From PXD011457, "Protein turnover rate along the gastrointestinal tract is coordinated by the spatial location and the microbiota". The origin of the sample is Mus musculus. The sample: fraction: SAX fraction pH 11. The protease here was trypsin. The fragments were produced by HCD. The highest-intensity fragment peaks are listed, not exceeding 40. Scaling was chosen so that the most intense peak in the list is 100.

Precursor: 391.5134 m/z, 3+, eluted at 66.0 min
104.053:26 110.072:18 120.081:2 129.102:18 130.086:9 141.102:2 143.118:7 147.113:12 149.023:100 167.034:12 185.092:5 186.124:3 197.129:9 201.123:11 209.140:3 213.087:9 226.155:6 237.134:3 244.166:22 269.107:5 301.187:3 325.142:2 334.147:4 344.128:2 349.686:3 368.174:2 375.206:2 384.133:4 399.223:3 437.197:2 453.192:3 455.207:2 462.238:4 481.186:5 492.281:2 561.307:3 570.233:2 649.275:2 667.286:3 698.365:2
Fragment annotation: 147.113 (y1 +K) | 244.166 (y2 +P) | 375.206 (y3 +M) | 462.238 (y4 +S) | 561.307 (y5 +V) | 698.365 (y6 +H) | 349.686 (y6^2) | 344.128 (b3 +MPD) | 129.102 (y1-H2O) | 130.086 (y1-NH3) | 226.155 (y2-H2O) | 368.174 (int. MHV) | 384.133 (int. DMH) | 455.207 (int. MHVS) | 481.186 (int. PDMH) | 667.286 (int. PDMHVS) | 104.053 (Imm-M) | 110.072 (Imm-H)
Candidate sequences:
  MPDMHVSMPK: almost certain, 99%
Modified residues: none; Chemical formula: C49H81N13O14S3; Mass error: -0.4 ppm; Matched intensity: 42%; Backbone bonds with an ion: 7 of 9; From protein: AHNAK nucleoprotein (Ahnak, E9Q616); Residues: 3011-3020; Neutral mass: 1171.518 Da; Order not fixed by the main ion series: M1-D3